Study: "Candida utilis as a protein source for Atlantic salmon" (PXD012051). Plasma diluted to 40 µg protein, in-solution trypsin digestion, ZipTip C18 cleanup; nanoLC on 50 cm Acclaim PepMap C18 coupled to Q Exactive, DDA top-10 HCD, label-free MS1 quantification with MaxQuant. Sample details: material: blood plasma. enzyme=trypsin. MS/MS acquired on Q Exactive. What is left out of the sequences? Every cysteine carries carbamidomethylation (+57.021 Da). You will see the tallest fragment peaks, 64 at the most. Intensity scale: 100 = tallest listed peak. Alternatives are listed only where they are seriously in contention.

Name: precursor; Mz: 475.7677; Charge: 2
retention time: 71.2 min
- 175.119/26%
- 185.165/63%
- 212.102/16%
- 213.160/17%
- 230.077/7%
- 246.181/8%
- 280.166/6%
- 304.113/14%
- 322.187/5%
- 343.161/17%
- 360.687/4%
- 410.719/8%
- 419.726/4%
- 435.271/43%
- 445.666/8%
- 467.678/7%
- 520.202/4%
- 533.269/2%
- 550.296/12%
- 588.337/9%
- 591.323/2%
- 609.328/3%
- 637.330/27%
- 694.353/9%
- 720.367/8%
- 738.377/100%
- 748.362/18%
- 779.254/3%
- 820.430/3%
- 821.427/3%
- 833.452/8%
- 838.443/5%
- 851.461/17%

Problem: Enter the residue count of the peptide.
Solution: Peptide length = 8 residues.

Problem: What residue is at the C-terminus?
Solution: Arginine, symbol R.

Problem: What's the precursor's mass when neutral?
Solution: A neutral mass of 949.521 Da follows from (m/z − 1.00728) × 2.

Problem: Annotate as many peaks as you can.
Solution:
y1: 175.119
a2: 185.165
b2: 213.160
TSD internal: 304.113
y2: 322.187
y6-H2O++: 360.687
y3: 435.271
y4-NH3: 533.269
y4: 550.296
y5: 637.330
y6-H2O: 720.367
y6: 738.377
y7-H2O: 833.452
y7: 851.461

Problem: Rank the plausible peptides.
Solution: VLTSDLFR
Confidence: confident
Close rivals: -

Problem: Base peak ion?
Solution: That peak, m/z 738.377, is y6: the last 6 residues (TSDLFR), charge 1+.

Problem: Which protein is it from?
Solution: von Willebrand factor (vwf, A0ABM3CDC4), residues 1056 to 1063.

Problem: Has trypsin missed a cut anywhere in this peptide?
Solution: No.